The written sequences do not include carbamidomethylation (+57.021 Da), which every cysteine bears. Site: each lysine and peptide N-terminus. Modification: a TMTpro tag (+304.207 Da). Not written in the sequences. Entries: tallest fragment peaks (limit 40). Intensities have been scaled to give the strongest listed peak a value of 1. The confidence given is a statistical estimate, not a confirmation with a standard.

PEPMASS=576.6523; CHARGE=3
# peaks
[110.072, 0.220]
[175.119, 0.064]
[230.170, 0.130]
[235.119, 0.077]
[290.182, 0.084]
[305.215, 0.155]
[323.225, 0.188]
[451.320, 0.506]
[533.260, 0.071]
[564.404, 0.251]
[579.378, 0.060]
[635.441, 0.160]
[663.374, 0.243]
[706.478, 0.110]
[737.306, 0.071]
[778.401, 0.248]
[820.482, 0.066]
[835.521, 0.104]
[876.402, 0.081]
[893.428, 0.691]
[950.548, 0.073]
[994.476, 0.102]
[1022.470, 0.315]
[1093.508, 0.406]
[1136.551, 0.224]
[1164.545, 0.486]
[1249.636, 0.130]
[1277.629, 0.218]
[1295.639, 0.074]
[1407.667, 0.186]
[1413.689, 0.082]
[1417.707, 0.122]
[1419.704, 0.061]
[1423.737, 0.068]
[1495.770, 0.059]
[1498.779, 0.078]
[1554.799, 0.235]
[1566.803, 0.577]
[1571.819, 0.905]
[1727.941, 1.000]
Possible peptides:
  RSDDN(+0.98)EAALK | 0.99
Mods: deamidation on N5
Chemical formula: C60[13C]14H124N16[15N]4O26
Theoretical neutral mass: 1726.9347 Da
Error: +0.2 ppm
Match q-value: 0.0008
Protein: Adenylate kinase 3 (AK2, A0A9F2RBZ2)
Protein's organism: Python bivittatus
Residues whose order the peaks leave open: R1-D3
Annotated peaks:
1727.941: precursor
893.428: b5
451.320: y1
1164.545: b8
1093.508: b7
1022.470: b6
564.404: y2
778.401: b4
663.374: b3
1136.551: a8
1277.629: b9
635.441: y3
305.215: tag ion
1249.636: a9
706.478: y4
835.521: y5
994.476: a6
876.402: b5-NH3
950.548: y6

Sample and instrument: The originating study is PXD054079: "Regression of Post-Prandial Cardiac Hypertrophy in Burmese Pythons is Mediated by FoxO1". Derived from Python bivittatus. Conditions of this sample: material: heart ventricle tissue; mixed: pooled feeding timepoints (TMT multiplex). Protein cleavage by trypsin. Recorded on Q Exactive HF-X. Note that fragments of known charge are reported as if singly charged.